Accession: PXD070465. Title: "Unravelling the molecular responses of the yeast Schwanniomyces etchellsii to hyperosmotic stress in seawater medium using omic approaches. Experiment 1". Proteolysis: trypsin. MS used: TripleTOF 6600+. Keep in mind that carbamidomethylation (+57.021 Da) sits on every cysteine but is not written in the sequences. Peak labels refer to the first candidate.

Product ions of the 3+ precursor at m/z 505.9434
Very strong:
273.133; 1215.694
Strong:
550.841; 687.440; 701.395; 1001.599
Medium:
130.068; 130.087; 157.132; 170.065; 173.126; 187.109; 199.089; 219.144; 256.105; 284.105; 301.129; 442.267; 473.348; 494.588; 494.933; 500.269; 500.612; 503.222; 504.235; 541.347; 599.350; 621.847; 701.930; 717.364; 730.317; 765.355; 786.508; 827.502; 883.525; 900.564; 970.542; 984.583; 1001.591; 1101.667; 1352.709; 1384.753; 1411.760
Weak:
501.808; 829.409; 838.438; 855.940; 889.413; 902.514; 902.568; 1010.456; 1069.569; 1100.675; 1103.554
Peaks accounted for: 173.126 -> y3++ +VVK, 473.348 -> y4 +K, 687.440 -> y6 +VD, 786.508 -> y7 +V, 900.564 -> y8 +N, 1001.599 -> y9 +T, 1100.675 -> y10 +V, 550.841 -> y10++, 1215.694 -> y11 +D, 701.395 -> y12++ +W, 301.129 -> b2 +NW, 730.317 -> b6, 130.087 -> y1-NH3, 883.525 -> y8-NH3, 442.267 -> y8-NH3++, 984.583 -> y9-NH3, 599.350 -> y11-H2O++, 1384.753 -> y12-NH3, 284.105 -> b2-NH3, 1352.709 -> b12-NH3, 273.133 -> a2, 500.269 -> precursor-NH3+++
Putative peptide: NWDVTNVVDKVVK - 99%
Chemical formula: C68H110N18O21
Precursor mass error: -0.6 ppm
Bonds covered: 9 of 12
Measured neutral mass: 1514.808 Da
Residues the ladder does not order: V8-D9, V11-K13